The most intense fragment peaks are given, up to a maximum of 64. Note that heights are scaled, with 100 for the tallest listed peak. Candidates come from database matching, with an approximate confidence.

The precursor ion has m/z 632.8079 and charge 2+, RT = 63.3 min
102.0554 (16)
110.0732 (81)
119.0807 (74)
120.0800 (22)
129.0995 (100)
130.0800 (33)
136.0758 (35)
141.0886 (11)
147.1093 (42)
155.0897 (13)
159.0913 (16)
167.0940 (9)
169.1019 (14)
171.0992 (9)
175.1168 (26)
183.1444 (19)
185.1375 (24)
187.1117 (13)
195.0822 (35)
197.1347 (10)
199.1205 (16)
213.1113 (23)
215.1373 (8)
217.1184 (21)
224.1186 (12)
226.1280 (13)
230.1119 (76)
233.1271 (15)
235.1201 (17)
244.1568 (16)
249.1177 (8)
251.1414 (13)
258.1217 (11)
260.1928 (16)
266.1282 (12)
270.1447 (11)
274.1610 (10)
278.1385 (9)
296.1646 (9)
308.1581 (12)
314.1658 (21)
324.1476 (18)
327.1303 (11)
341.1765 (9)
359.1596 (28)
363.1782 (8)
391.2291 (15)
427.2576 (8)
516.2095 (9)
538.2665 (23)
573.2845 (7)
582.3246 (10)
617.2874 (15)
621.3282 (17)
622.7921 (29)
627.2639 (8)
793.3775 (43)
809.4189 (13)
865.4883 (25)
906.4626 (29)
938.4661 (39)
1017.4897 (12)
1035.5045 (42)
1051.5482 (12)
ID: TQELGDTEMLK (prob. 0.99)
Explained intensity: 20%
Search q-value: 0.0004
Matched peaks:
230.1119: b2
793.3775: y7
1035.5045: y9
906.4626: y8
359.1596: b3
621.3282: y5
102.0554: E immonium
1017.4897: y9-H2O
627.2639: b6-NH3
573.2845: y10-H2O²⁺

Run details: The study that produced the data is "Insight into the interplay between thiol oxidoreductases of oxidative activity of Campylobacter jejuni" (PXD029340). Species of origin: Campylobacter jejuni subsp. jejuni 81116. Sample conditions: strain: 81116; genome: CP000814; material: cells; extract: periplasmic proteins (osmotic shock, TCA precipitation); medium: BHI with 5% fetal bovine serum; time: 16-18 h; setting: microaerobic, 37 °C. Cleaved with trypsin. Instrument = Q Exactive.